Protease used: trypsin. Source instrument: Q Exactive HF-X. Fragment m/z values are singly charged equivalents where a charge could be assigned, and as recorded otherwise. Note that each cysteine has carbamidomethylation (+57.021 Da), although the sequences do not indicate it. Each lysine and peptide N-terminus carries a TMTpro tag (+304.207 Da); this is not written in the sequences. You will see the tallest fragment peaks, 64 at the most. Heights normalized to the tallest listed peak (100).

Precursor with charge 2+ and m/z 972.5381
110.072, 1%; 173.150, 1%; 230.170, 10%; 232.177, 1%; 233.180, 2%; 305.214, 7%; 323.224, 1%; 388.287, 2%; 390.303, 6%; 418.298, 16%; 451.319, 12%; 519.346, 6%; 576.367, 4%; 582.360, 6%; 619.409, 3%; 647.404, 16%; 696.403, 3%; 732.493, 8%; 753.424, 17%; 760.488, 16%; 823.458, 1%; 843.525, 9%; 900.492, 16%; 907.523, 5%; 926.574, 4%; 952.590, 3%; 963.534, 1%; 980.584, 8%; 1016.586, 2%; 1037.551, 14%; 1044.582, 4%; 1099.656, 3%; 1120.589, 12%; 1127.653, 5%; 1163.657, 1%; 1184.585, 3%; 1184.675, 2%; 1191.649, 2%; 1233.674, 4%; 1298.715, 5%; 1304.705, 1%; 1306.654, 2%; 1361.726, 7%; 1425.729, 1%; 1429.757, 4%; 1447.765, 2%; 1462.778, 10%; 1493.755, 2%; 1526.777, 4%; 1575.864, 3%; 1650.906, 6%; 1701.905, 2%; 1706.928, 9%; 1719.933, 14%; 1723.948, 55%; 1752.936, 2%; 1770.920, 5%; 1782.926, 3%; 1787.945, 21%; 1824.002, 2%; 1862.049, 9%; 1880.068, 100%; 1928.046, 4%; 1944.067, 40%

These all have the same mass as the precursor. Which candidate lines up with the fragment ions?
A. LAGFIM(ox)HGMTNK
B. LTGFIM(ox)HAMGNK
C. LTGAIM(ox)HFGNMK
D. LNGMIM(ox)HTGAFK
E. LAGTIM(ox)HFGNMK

Candidate C, LTGAIM(ox)HFGNMK. A count of matched b and y ions gives 4 for A, 9 for B, 18 for C, 4 for D and 15 for E.

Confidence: very strong, 99%
Marked peaks: 451.319 (y1), 582.360 (y2), 696.403 (y3), 753.424 (y4), 900.492 (y5), 1037.551 (y6), 1184.585 (y7), 1425.729 (y10), 1526.777 (y11), 418.298 (b1), 519.346 (b2), 576.367 (b3), 647.404 (b4), 760.488 (b5), 907.523 (b6), 1044.582 (b7), 1191.649 (b8), 1493.755 (b11), 1120.589 (y7-CH4SO), 1233.674 (y8-CH4SO), 1304.705 (y9-CH4SO), 1361.726 (y10-CH4SO), 1462.778 (y11-CH4SO), 843.525 (b6-CH4SO), 980.584 (b7-CH4SO), 1127.653 (b8-CH4SO), 1184.675 (b9-CH4SO), 1298.715 (b10-CH4SO), 1429.757 (b11-CH4SO), 390.303 (a1), 619.409 (a4), 732.493 (a5), 1016.586 (a7), 1163.657 (a8), 963.534 (parent-H2O++), 1944.067 (parent), 110.072 (immonium H), 305.214 (tag ion)